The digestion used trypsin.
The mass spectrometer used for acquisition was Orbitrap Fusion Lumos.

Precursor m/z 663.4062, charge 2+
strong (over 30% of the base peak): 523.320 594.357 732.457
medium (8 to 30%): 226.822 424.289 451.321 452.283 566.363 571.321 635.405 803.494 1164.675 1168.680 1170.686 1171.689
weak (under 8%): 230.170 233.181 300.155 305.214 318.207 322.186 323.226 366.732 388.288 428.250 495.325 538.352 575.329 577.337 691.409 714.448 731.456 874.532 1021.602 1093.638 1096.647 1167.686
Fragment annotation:
305.21,whole tag
366.73,y4^2
424.29,a1
451.32,y1
452.28,b1
495.33,a2
523.32,b2
538.35,y2
566.36,a3
594.36,b3
635.41,y3
691.41,b4
714.45,y4-H2O
732.46,y4
803.49,y5
874.53,y6
Hits:
1) [TMTpro]-FAAPPSK[TMTpro] | secure
Molecular formula: C50[13C]14H102N10[15N]4O15 | Monoisotopic mass: 1324.8000 Da | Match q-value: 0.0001